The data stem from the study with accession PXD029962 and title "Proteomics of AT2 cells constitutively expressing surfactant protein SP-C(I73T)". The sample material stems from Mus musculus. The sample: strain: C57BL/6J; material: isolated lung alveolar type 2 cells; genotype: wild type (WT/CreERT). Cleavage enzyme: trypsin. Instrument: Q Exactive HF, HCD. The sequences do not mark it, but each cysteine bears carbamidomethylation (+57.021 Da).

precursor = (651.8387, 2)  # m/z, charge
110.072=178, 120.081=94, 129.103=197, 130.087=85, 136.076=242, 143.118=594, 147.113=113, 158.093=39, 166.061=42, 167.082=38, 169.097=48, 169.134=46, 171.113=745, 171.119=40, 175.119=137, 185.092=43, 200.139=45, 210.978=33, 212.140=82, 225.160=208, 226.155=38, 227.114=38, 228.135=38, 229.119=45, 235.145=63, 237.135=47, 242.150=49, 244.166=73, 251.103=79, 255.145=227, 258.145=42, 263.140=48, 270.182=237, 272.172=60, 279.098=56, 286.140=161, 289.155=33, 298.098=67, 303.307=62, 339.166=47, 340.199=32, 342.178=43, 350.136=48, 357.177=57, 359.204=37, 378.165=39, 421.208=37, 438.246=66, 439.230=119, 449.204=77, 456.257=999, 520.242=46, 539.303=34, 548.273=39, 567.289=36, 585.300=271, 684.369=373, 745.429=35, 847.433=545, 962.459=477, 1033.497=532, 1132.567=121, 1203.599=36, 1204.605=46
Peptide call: VAVADYVEPSPR
Estimated confidence: confident, 99%
PTMs: none
Elemental formula: C58H91N15O19
Monoisotopic mass: 1301.6616 Da
Precursor error: +1.0 ppm
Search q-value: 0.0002
Source protein: Thioredoxin reductase 2, mitochondrial (Txnrd2, Q9JLT4)
Species: Mus musculus
Ion assignments: imm Y (136.076); a2 (143.118); y1-NH3 (158.093); int(PS-H2O) (167.082); b2 (171.113); y1 (175.119); int(PS) (185.092); int(VE) (229.119); int(YV-CO) (235.145); int(AVA) (242.150); int(DY-CO) (251.103); y2-NH3 (255.145); int(YV) (263.140); b3 (270.182); y2 (272.172); int(DY) (279.098); int(VAD) (286.140); y3-NH3 (342.178); int(ADY) (350.136); int(AVAD) (357.177); y3 (359.204); int(DYV) (378.165); y4-H2O (438.246); y4-NH3 (439.230); int(VADY) (449.204); y4 (456.257); y5-H2O (567.289); y5 (585.300); y6 (684.369); y8 (962.459); y9 (1033.497); y10 (1132.567); y11 (1203.599); y11 isotope (1204.605)